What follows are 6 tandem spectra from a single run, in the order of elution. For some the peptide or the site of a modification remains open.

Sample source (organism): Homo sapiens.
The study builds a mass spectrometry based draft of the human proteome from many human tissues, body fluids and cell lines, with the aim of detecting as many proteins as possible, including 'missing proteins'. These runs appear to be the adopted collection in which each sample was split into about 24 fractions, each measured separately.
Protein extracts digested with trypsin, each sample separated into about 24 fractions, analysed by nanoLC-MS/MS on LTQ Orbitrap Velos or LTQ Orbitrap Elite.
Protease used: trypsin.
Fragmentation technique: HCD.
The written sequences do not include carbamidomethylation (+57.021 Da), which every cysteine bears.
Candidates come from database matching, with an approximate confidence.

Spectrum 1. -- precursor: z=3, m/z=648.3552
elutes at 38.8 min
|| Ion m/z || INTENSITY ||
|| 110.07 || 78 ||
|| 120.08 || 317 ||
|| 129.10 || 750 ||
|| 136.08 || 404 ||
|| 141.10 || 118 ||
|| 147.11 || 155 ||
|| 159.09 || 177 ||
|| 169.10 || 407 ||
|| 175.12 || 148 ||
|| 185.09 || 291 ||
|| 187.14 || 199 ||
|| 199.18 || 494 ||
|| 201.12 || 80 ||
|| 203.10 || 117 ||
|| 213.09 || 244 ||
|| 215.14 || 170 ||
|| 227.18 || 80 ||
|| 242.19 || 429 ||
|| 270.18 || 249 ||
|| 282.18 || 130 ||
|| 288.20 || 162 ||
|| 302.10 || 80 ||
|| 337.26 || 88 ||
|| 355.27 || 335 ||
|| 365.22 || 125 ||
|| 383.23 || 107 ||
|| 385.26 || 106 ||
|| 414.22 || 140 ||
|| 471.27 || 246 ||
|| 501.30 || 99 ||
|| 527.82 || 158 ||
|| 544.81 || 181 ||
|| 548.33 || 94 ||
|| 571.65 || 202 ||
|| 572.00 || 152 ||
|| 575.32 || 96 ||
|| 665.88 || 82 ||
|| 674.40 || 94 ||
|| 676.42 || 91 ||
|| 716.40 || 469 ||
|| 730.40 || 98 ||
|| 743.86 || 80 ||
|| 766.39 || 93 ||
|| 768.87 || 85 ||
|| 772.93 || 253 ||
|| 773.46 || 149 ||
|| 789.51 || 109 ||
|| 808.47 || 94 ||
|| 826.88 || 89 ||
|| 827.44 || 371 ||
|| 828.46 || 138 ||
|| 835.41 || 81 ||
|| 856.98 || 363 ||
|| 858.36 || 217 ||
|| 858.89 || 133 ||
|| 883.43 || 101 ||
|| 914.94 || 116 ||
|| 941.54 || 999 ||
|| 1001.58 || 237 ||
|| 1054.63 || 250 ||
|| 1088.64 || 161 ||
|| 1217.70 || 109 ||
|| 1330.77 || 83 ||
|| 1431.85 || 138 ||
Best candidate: [+42.0106]-STPAITLESPDIKYPLR
Confidence: 0.99
Matched intensity: 28%
Source protein: NADH-cytochrome b5 reductase 3 (CYB5R3, P00387)
Taxon: Homo sapiens
Stretches of unproven order: S1-T2, L7-E8, P10-D11
Labelled peaks:
imm. Y 136.08
y(1) 175.12
a(2) 203.10
b(2)-H2O 213.09
internal PAI 282.18
y(2) 288.20
internal TPAI 383.23
y(3) 385.26
y(8)^2 501.30
y(9)^2 544.81
y(4) 548.33
y(11)^2 665.88
y(5) 676.42
y(12)^2 716.40
y(13)^2 772.93
y(6) 789.51
y(14)^2 808.47
y(15)^2 856.98
y(8) 1001.58

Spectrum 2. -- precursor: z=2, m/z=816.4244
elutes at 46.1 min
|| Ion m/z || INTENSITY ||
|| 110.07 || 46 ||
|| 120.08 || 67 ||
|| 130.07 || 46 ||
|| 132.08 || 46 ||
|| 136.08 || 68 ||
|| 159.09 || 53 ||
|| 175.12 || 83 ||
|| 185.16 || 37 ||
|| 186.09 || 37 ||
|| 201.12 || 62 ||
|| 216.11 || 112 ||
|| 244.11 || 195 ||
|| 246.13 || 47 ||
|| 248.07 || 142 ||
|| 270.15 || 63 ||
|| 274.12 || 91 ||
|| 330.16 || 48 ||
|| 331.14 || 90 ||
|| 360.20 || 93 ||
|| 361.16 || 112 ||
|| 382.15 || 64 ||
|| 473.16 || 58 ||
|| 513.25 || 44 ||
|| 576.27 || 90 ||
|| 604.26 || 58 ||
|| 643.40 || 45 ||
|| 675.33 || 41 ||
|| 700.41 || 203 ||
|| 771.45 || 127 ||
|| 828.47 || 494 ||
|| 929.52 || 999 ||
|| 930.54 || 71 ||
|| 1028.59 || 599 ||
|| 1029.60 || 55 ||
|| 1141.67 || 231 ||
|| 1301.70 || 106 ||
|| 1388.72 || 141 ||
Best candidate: GWSCLVTGAGGLLGQR
Confidence: 0.99
Matched intensity: 84%
Source protein: 3 beta-hydroxysteroid dehydrogenase/Delta 5-->4-isomerase type 2 (HSD3B2, P26439)
Taxon: Homo sapiens
Stretches of unproven order: G1-W2, G11-L13, G14-Q15
Labelled peaks:
imm. W 159.09
y(1) 175.12
internal GQ 186.09
internal VT 201.12
a(2) 216.11
b(2) 244.11
internal CL-CO 246.13
internal SC 248.07
internal CL 274.12
b(3) 331.14
y(3) 360.20
internal SCL 361.16
b(4)-H2O 473.16
b(5) 604.26
y(6) 643.40
y(7) 700.41
y(8) 771.45
y(9) 828.47
y(10) 929.52
y(11) 1028.59
y(12) 1141.67
y(13) 1301.70
y(14) 1388.72

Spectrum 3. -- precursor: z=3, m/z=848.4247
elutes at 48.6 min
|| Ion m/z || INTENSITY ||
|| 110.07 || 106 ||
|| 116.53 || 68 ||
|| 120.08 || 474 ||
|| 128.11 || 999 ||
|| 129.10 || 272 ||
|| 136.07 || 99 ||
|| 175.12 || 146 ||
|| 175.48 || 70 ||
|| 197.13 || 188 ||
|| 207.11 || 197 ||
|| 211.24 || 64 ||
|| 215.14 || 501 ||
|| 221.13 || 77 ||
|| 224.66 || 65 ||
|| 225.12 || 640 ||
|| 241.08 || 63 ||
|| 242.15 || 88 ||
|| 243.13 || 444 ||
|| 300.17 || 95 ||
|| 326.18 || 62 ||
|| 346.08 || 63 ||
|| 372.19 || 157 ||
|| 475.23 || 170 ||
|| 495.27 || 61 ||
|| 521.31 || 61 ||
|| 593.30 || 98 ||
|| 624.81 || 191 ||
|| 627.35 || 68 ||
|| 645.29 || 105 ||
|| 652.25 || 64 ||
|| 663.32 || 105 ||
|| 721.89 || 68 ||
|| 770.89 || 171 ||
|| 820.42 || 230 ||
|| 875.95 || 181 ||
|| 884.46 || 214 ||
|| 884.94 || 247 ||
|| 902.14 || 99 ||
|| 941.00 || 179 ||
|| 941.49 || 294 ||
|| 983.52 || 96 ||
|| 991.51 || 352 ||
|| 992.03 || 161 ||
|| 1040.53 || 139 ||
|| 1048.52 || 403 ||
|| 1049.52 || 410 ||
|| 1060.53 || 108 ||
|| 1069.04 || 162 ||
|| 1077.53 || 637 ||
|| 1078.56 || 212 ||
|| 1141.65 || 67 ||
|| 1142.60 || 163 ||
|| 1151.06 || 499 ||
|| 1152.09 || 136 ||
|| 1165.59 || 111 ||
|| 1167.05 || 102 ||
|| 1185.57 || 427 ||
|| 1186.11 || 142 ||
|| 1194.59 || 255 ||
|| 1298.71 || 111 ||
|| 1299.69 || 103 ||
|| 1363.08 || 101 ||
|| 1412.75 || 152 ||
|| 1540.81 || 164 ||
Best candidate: [+42.0106]-LSFGDTLQVQNIHGAFNALGGADR
Confidence: 0.99
Matched intensity: 64%
Source protein: Endoplasmic reticulum-Golgi intermediate compartment protein 1 (ERGIC1, Q969X5)
Taxon: Homo sapiens
Stretches of unproven order: G4-T6, Q10-I12, A15-L19, G20-D23
Labelled peaks:
imm. H 110.07
imm. F 120.08
a(1) 128.11
y(1) 175.12
a(2) 215.14
b(2)-H2O 225.12
internal LQ 242.15
b(2) 243.13
b(3)-H2O 372.19
y(5) 475.23
y(12)^2 593.30
b(6)-H2O 645.29
y(15)^2 770.89
y(16)^2 820.42
y(17)-NH3^2 875.95
y(17)^2 884.46
y(18)^2 941.00
y(10) 991.51
y(20)-NH3^2 1040.53
y(11) 1048.52
y(11) isotope 1049.52
y(21)-NH3^2 1069.04
y(21)^2 1077.53
y(22)^2 1151.06
y(12) 1185.57
y(23)^2 1194.59

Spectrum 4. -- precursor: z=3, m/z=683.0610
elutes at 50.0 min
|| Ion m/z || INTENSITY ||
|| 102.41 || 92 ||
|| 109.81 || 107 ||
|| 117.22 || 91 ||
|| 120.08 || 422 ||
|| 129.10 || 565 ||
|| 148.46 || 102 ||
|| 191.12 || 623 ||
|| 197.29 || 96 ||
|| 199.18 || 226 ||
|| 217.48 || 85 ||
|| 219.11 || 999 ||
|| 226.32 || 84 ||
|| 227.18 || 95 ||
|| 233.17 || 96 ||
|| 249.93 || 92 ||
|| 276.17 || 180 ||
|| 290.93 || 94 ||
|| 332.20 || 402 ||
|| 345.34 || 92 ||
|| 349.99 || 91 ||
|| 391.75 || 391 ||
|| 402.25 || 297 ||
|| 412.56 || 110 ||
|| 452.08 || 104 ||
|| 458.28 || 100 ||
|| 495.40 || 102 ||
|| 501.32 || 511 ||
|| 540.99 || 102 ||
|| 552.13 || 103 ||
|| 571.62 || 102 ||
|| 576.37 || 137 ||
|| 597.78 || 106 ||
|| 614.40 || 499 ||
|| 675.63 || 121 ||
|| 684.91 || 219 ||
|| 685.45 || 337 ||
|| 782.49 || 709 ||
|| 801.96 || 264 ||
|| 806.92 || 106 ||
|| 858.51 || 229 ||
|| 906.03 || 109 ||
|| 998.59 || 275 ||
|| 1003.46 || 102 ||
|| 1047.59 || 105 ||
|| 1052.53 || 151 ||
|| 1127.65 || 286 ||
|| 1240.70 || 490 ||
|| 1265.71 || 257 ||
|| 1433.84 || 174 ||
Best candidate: AFIISFKLETDPAIVINR
Confidence: 0.90
Matched intensity: 55%
Source protein: Phosphopantothenate--cysteine ligase (PPCS, Q9HAB8)
Taxon: Homo sapiens
Stretches of unproven order: A1-F2, I4-F6, L8-D11, P12-A13, I16-R18
Labelled peaks:
imm. F 120.08
a(2) 191.12
internal II-CO 199.18
b(2) 219.11
internal II 227.18
internal FK 276.17
b(3) 332.20
y(7)^2 391.75
y(3) 402.25
y(4) 501.32
y(5) 614.40
y(12)^2 684.91
y(7) 782.49
y(16)-H2O^2 906.03
y(11) 1240.70

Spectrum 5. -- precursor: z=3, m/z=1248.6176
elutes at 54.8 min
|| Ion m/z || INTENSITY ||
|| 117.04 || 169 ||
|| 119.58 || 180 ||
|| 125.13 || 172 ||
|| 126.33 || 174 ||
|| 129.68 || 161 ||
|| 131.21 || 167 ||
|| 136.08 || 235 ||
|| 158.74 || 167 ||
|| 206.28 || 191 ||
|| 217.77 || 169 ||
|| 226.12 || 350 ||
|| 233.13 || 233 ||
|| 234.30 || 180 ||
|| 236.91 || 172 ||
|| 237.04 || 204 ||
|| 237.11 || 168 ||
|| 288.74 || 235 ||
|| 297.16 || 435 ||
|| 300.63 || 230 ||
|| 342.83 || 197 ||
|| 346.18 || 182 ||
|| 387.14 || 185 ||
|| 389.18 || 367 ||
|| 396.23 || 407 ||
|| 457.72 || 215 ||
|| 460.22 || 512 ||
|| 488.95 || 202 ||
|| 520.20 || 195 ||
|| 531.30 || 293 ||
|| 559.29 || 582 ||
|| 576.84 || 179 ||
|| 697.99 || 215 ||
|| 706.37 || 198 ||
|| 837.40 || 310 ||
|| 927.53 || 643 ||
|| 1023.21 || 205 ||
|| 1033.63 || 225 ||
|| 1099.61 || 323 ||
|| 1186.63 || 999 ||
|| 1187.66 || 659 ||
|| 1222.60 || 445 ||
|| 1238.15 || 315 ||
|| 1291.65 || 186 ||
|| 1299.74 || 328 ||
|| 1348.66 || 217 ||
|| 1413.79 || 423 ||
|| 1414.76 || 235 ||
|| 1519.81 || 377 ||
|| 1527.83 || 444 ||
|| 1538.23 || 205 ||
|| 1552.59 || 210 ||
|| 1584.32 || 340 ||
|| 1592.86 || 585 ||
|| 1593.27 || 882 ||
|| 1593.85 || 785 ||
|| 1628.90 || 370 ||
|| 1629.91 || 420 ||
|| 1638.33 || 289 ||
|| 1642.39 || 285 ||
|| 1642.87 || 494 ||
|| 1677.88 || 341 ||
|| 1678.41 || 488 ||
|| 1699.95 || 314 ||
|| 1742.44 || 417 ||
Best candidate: YPQAVFLEVDVHQCQGTAATNNISATPTFLFFR picked at isotope +1
Confidence: 0.55
Labelled peaks:
imm. Y 136.08
a(2) 233.13
b(3) 389.18
b(4) 460.22
a(5) 531.30
b(5) 559.29
b(6) 706.37
y(7) 927.53
y(9) 1099.61
y(10) 1186.63
b(22)^2 1222.60
y(11) 1299.74
y(24)^2 1348.66
y(13) 1527.83
y(30)^2 1677.88

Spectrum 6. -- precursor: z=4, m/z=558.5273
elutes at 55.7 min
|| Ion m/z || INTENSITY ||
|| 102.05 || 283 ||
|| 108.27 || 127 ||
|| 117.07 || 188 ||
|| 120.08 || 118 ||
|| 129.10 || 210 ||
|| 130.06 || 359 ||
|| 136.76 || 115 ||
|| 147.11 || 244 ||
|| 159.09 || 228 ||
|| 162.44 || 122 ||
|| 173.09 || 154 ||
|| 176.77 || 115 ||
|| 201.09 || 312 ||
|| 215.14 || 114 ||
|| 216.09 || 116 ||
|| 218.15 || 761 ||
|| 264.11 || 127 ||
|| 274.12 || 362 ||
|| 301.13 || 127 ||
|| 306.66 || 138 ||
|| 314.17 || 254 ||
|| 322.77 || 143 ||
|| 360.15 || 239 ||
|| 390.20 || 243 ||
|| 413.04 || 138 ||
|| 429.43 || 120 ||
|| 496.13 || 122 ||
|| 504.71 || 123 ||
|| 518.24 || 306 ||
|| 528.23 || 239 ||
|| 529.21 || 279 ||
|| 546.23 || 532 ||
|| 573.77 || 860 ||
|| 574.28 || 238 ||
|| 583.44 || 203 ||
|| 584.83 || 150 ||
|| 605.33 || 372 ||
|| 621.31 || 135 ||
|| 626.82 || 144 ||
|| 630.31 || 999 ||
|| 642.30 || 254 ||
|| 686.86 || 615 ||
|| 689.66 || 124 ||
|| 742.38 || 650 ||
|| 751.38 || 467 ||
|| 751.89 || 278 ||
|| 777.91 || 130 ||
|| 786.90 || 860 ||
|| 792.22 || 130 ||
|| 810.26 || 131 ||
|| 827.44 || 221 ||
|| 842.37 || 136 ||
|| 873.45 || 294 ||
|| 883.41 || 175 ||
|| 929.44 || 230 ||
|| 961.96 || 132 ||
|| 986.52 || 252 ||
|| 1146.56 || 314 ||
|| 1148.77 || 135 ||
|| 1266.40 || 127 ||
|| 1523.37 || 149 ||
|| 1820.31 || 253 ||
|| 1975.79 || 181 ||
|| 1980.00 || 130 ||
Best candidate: SGTNWLAEILCLMHSKGDAK
Confidence: 0.99
Matched intensity: 62%
Source protein: Sulfotransferase 2A1 (SULT2A1, Q06520)
Taxon: Homo sapiens
Stretches of unproven order: S1-N4, L12-M13, S15-K16, G17-D18
Labelled peaks:
imm. E 102.05
a(2) 117.07
y(1)-H2O 129.10
y(1) 147.11
imm. W 159.09
internal AE-CO 173.09
internal AE 201.09
y(2) 218.15
internal LC 274.12
internal NW 301.13
internal LAE 314.17
b(4) 360.15
y(4) 390.20
internal LCLM 518.24
b(5)-H2O 528.23
b(5)-NH3 529.21
b(5) 546.23
y(10)^2 573.77
y(6) 605.33
y(11)-H2O^2 621.31
y(11)^2 630.31
y(12)^2 686.86
y(7) 742.38
y(13)^2 751.38
y(14)^2 786.90
b(8)-NH3 842.37
y(9) 986.52